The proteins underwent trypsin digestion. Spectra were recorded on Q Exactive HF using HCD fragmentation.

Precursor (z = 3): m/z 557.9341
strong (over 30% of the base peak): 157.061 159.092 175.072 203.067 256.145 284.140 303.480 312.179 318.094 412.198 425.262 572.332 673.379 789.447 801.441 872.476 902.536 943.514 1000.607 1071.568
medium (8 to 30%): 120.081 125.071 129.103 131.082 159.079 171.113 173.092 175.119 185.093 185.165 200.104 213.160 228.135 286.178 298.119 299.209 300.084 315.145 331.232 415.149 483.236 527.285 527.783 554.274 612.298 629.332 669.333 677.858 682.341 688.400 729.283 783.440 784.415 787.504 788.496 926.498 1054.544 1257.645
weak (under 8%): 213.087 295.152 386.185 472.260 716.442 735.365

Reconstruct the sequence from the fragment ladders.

The neutral mass of the precursor (m/z 557.9341, 3+) is 1670.780 Da.

y series, read from the C-terminus, beginning at water plus a proton (19.018):
y1 175.119: +156.101 = R
y2 312.179: +137.060 = H
y3 425.262: +113.083 = L/I
y4 572.332: +147.070 = F
y5 673.379: +101.047 = T
y6 801.441: +128.062 = Q
y7 872.476: +71.035 = A
y8 943.514: +71.038 = A
y9 1071.568: +128.054 = Q
y10 1257.645: +186.077 = W
Intact peptide (MH+) less the final y ion: 414.14 = an unassigned stretch

From a start of one proton (1.007), the b ions read from the N-terminal end:
b2 203.067: +202.060 = possibly A + M, or C + V, or D + S (order not shown)
b3 318.094: +115.027 = D
b4 415.149: +97.055 = P
b6 729.283: +314.134 = possibly Q + W (order not shown)

Putting the steps together: [gap 202.060]DPWQAAQTFLHR. This is not a full sequence. Leu and Ile weigh the same, so both are written L.

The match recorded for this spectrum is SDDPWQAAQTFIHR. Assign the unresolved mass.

202.060 = SD (calculated 202.059)
Calculated mass 1670.780 Da; observed 1670.780 Da.

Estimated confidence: confident
Fragment annotation: y8 943.51, y7 872.48, b2 203.07, y9 1071.57, y5 673.38, y6 801.44, internal PW 284.14, y4 572.33, y3 425.26, a2 175.07, Imm-W 159.09, y2 312.18, b3 318.09, internal PW-CO 256.15, internal PWQ 412.20, y1 175.12, Imm-F 120.08, internal PWQA 483.24, y9-NH3 1054.54, y11²⁺ 677.86, y9-NH3²⁺ 527.78, internal WQ 315.15, y9-H2O²⁺ 527.29, y10 1257.65, y6-NH3 784.42, internal QA 200.10, y10²⁺ 629.33, b3-H2O 300.08, y8-NH3 926.50, internal PWQAA 554.27, b6 729.28, internal DP-CO 185.09, b4 415.15, y8²⁺ 472.26, internal WQA 386.19, y12²⁺ 735.37, y2-NH3 295.15, internal DP 213.09